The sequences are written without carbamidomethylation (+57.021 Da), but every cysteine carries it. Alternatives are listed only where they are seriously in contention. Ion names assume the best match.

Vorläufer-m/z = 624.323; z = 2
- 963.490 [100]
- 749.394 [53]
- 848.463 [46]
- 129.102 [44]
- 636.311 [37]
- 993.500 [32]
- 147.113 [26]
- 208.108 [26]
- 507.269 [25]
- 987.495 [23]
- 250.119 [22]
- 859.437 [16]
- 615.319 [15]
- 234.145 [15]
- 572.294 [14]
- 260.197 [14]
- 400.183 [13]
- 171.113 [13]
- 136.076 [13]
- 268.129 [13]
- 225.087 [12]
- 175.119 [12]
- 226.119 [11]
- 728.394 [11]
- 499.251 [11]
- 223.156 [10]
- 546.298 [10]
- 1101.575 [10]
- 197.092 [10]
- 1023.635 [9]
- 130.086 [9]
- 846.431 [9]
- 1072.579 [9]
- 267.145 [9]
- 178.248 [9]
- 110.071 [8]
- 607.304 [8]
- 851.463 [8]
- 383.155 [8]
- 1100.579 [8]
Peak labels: 175.119: y1, 507.269: y4, 636.311: y5, 749.394: y6, 848.463: y7, 963.490: y8, 546.298: y9++, 400.183: b3, 499.251: b4, 267.145: b2-H2O, 268.129: b2-NH3, 383.155: b3-NH3, 615.319: precursor-H2O++
Top hit: (ac)-NKDVIEGQFR
Match probability: 90%
Mods: acetylation on the N-terminus; Share of listed intensity explained: 47%; Precursor neutral mass: 1246.631 Da

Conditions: Species sampled: Prevotella intermedia ATCC 25611 = DSM 20706. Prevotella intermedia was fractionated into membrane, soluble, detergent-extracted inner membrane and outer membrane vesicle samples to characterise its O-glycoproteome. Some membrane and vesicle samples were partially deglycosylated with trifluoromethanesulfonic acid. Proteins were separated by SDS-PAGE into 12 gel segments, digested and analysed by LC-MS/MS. The sample: strain: ATCC 25611. The proteins were cleaved with trypsin. Analysis was carried out on Orbitrap Fusion Lumos.